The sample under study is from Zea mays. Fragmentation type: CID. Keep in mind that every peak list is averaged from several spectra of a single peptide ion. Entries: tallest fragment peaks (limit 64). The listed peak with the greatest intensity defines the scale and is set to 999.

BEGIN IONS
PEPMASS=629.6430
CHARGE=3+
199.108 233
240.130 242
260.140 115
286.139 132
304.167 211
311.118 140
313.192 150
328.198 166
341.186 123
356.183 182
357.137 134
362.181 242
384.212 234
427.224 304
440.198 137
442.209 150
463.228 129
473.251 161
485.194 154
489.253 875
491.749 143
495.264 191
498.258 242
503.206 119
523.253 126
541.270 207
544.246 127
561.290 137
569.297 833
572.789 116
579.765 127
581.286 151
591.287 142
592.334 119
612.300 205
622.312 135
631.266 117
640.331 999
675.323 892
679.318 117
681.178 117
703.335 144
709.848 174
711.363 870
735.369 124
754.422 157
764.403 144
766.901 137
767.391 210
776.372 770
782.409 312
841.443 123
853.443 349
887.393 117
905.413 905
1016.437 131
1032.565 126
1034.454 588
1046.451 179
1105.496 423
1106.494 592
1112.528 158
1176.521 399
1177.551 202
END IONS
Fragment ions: 489.25 [y(3)]; 675.32 [y(4)]; 776.37 [y(5)]; 905.41 [y(6)]; 1034.45 [y(7)]; 1105.50 [y(8)]; 1176.52 [y(9)]; 356.18 [b(5)]; 427.22 [b(6)]; 498.26 [b(7)]; 569.30 [b(8)]; 640.33 [b(9)]; 711.36 [b(10)]; 782.41 [b(11)]; 853.44 [b(12)]; 887.39 [y(6)-H2O]; 1016.44 [y(7)-H2O]; 544.25 [y(8)-H2O²⁺]; 579.77 [y(9)-H2O²⁺]; 622.31 [b(9)-H2O]; 764.40 [b(11)-H2O]; 328.20 [a(5)]
Ranking:
  VGGAAAAAAAAAEETWWQR	firm
PTMs: none; Molecular formula: C83H123N25O26; Backbone bonds with an ion: 12 of 18; Stretches of unproven order: V1-A5, W17-R19